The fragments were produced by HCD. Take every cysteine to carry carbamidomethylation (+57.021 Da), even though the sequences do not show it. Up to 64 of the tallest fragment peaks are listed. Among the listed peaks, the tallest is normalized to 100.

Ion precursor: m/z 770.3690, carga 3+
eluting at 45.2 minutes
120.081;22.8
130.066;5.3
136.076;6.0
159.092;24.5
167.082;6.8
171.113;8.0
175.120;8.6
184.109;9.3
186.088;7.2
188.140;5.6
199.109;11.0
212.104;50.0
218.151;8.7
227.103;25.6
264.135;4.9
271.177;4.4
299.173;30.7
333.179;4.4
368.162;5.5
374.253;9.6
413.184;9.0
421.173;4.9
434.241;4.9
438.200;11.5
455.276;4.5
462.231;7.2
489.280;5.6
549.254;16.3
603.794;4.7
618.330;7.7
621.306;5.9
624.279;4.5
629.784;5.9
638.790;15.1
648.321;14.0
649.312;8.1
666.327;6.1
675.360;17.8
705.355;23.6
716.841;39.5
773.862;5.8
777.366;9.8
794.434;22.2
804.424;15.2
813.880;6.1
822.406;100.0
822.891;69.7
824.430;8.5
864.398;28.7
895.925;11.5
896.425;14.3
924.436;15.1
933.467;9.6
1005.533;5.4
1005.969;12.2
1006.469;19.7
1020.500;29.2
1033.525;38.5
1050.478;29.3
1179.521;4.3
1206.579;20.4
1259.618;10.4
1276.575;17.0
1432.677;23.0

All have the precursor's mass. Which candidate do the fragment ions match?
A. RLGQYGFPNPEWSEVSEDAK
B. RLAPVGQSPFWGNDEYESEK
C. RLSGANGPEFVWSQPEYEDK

A, sequence RLGQYGFPNPEWSEVSEDAK. How many b and y ions does each candidate match? 15 for A, 0 for B and 0 for C.

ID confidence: confident
Peaks accounted for:
m/z 218.151: y2
m/z 333.179: y3
m/z 549.254: y5
m/z 648.321: y6
m/z 777.366: y7
m/z 864.398: y8
m/z 1050.478: y9
m/z 1179.521: y10
m/z 1276.575: y11
m/z 638.790: y11++
m/z 455.276: b4
m/z 675.360: b6
m/z 1033.525: b9
m/z 1259.618: b11
m/z 924.436: b16++
m/z 629.784: y11-H2O++
m/z 804.424: b7-H2O
m/z 621.306: b11-H2O++
m/z 1005.533: a9
m/z 299.173: int(LGQ)
m/z 368.162: int(YGF)
m/z 413.184: int(PEW)
m/z 438.200: int(PNPE)
m/z 624.279: int(PNPEW)
m/z 120.081: imm F
m/z 136.076: imm Y
m/z 159.092: imm W